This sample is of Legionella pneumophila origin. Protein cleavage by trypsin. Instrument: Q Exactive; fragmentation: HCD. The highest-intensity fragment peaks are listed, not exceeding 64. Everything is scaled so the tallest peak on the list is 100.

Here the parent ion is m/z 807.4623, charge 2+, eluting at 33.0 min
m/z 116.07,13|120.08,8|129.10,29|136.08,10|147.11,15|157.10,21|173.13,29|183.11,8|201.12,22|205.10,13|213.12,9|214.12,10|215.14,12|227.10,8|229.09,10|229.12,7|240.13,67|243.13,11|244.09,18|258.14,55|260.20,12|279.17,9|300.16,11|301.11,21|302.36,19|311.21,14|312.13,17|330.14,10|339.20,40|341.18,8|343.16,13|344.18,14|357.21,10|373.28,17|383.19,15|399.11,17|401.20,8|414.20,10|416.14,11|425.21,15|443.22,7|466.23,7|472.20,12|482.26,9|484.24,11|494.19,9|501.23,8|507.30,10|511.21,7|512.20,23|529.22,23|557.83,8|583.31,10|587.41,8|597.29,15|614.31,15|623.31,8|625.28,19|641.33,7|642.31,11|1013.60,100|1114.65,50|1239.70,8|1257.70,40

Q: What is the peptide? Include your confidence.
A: GVTVE(+14.02)TPNNTTILLK
Confidence: strong, 90%

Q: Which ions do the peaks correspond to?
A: 129.10: a2; 147.11: y1; 157.10: b2; 173.13: int VT-CO; 183.11: int VT-H2O; 201.12: int VT; 215.14: int TI; 229.09: int NN; 240.13: b3-H2O; 243.13: int VE(+14.02); 258.14: b3; 260.20: y2; 312.13: int NNT-H2O; 330.14: int NNT; 339.20: b4-H2O; 344.18: int TVE(+14.02); 357.21: b4; 373.28: y3; 482.26: b5-H2O; 507.30: y9(2+); 557.83: y10(2+); 583.31: b6-H2O; 587.41: y5; 641.33: int PNNTTI; 1013.60: y9; 1114.65: y10; 1239.70: y11-H2O; 1257.70: y11

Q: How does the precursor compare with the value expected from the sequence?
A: Referenced to the computed m/z of 807.4591, the error is +4.0 ppm.

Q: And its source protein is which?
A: Large ribosomal subunit protein uL6 (rplF, Q5ZYM8), residues 122 to 136.

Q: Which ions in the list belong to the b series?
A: b2, b3 and b4.

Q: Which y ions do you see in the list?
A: y1, y2, y3, y5, y9, y10 and y11.